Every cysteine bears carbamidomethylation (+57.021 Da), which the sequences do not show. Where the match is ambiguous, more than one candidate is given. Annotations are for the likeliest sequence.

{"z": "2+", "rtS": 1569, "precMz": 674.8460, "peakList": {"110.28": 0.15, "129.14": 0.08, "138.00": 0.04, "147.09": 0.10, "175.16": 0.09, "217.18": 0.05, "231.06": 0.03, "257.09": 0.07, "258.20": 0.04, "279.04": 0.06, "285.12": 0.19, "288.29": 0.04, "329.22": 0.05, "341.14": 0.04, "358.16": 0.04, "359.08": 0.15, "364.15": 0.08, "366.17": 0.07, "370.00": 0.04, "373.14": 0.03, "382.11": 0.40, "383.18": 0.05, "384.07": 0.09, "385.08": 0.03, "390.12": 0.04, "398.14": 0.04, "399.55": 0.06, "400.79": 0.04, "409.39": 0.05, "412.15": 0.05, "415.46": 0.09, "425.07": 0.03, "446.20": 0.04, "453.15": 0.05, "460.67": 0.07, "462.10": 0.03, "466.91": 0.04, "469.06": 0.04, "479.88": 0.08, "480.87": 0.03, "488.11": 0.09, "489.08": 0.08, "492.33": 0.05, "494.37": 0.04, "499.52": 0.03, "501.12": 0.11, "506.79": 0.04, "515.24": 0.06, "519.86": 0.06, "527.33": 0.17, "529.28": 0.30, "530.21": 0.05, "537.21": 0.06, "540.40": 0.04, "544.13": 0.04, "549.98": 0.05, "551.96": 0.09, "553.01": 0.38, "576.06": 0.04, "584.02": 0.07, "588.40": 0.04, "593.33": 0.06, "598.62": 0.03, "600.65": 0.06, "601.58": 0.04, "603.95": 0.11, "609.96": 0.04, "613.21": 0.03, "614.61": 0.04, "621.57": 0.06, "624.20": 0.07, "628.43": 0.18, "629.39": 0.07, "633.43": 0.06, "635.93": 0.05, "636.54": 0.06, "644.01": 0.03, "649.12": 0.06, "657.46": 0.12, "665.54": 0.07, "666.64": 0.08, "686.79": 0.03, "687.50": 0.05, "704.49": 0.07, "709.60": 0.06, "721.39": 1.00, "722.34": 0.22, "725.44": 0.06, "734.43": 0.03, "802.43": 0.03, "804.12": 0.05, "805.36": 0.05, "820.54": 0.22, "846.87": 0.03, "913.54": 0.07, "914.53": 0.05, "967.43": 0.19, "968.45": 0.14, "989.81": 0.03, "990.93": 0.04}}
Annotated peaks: 147.09 y(1); 390.12 y(3); 527.33 y(4); 721.39 y(6); 820.54 y(7); 967.43 y(8); 553.01 y(9)^2; 382.11 b(3); 529.28 b(4); 628.43 b(5); 725.44 b(6); 129.14 y(1)-H2O; 802.43 y(7)-H2O; 364.15 b(3)-H2O; 217.18 a(2); 501.12 a(4); 110.28 H immonium; 383.18 b(3)+i; 530.21 b(4)+i; 629.39 b(5)+i; 722.34 y(6)+i; 968.45 y(8)+i
Potential peptides:
#1 MIHFVPPHNEK: 99%
Chemical formula: C62H93N17O15S
Precursor error: +1.2 ppm
Share of listed intensity explained: 48%
Cleavages seen: 8 of 10
Residues whose order the peaks leave open: M1-I2, N9-E10

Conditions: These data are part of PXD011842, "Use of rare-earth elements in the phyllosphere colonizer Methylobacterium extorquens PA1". The sample originates from Methylorubrum extorquens PA1. Conditions of this sample: strain: PA1; material: bacterial cells. Digestion of the proteins employed trypsin. Fragmentation was carried out by HCD, with Orbitrap Fusion as the instrument. Fragment masses are of low resolution, good to about 0.5 m/z.